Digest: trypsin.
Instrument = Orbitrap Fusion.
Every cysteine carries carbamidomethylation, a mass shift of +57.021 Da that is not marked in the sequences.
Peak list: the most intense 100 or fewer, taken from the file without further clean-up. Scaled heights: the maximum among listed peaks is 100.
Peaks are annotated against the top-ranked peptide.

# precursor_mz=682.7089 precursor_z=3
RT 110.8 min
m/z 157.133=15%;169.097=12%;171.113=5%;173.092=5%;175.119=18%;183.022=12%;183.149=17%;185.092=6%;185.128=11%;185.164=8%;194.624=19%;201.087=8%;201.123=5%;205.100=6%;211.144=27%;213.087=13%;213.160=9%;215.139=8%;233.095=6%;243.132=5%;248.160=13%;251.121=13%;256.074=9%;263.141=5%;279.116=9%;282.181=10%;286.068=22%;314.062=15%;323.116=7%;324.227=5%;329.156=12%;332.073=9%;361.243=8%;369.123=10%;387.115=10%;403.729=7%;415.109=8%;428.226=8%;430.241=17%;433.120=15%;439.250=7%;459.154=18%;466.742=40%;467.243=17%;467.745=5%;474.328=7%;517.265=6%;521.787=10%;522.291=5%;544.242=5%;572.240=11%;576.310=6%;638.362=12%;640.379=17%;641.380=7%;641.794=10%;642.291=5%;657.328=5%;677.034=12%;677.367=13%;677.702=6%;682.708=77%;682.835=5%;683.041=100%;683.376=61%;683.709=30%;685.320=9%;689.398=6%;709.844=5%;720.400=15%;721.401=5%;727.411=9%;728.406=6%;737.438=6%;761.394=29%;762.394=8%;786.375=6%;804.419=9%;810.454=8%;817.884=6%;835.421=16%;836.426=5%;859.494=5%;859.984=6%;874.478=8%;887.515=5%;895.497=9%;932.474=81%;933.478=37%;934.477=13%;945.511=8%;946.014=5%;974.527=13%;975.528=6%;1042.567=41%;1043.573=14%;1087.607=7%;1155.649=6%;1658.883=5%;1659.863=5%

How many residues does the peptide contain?
Residue count: 19.

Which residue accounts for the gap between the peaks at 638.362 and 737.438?
The match is valine (V): gap 99.076, residue mass 99.068.

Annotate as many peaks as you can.
175.119 y1, 194.624 y3^2+, 576.310 y10^2+, 859.494 y16^2+, 945.511 y18^2+, 329.156 b3, 428.226 b4, 263.141 b5^2+, 638.362 b6, 737.438 b7, 895.497 b9, 1658.883 b16, 243.132 y4-H2O^2+, 720.400 b7-NH3, 403.729 b8-H2O^2+, 439.250 b9-H2O^2+, 677.034 parent-NH3^3+, 682.708 parent^3+, 677.367 parent-NH3^3+ 13C, 677.702 parent-NH3^3+ 13C2, 683.041 parent^3+ 13C, 683.376 parent^3+ 13C2, 683.709 parent^3+ 13C3, 721.401 b7-NH3 13C, 946.014 y18^2+ 13C

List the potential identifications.
RGDVPIVSALSTLAYDGRR (0.99)

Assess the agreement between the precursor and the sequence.
The calculated m/z comes out at 682.7079, for an error of +1.5 ppm.

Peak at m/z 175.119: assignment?
The annotation at m/z 175.119 is y1, which stands for the last residue (R), charge 1+.

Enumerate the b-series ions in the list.
b3, b4, b5, b6, b7, b9 and b16.

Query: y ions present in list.
y1, y3, y10, y16 and y18.